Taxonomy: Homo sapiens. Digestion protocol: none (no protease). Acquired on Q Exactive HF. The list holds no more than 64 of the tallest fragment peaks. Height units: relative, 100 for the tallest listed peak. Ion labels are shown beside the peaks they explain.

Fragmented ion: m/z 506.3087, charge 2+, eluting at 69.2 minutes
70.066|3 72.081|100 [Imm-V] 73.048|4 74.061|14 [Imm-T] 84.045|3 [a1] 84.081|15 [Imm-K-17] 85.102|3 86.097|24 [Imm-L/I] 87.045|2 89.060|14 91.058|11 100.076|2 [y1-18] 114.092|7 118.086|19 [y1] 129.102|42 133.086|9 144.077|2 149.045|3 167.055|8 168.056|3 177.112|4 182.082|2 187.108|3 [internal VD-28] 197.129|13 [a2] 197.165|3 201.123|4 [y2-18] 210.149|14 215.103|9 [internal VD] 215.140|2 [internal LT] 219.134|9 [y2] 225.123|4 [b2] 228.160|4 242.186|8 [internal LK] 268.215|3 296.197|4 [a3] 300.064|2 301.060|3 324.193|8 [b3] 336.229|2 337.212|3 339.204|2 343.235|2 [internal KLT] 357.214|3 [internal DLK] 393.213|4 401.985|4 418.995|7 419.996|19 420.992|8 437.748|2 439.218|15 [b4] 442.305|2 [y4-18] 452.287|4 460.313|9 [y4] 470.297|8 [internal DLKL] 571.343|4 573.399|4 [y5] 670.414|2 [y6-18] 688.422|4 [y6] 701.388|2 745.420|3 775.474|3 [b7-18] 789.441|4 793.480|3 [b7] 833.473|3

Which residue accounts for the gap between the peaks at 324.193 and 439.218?
A difference of 115.025 is observed; it matches aspartate (D), residue mass 115.027.

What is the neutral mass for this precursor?
First m/z − 1.00728, then × 2: 1010.603 Da.

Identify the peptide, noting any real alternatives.
(-17.03)-QLVDLKLTV, 0.99

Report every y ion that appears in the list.
y1, y2, y4, y5 and y6.